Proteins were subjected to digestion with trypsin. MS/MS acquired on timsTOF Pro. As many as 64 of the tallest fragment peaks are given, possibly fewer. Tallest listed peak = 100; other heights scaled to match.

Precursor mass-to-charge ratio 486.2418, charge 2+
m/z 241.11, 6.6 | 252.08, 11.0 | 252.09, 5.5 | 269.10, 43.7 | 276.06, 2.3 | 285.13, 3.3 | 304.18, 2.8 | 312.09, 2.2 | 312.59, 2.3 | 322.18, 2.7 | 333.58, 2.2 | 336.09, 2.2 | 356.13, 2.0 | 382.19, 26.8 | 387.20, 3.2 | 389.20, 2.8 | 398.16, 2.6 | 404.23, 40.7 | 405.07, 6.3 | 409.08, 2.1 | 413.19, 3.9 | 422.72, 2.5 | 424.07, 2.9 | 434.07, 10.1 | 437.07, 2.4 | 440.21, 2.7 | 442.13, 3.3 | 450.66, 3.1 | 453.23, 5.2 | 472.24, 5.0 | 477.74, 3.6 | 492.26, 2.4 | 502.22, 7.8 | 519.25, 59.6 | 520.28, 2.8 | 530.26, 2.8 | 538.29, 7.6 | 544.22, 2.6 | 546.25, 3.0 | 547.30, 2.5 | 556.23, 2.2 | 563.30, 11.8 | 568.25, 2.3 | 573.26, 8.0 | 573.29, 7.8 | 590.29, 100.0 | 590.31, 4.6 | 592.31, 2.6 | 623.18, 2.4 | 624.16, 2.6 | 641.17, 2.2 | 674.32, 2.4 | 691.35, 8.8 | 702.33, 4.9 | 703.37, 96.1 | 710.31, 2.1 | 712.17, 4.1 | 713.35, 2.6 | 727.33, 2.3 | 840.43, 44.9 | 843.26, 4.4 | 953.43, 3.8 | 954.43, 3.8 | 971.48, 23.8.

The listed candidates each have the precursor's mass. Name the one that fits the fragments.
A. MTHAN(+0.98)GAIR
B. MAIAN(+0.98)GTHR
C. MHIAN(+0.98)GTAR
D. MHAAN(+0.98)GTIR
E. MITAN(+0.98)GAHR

Candidate C, MHIAN(+0.98)GTAR. Matched b and y ions by option: 1 for A, 1 for B, 9 for C, 3 for D and 1 for E.

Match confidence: 99%
Explained peaks: 241.11 is a2+, 269.10 is b2+, 382.19 is b3+, 387.20 is y4-NH3+, 404.23 is y4+, 453.23 is b4+, 502.22 is y5-NH3+, 519.25 is y5+, 568.25 is b5+, 573.26 is y6-NH3+, 590.29 is y6+, 703.37 is y7+, 840.43 is y8+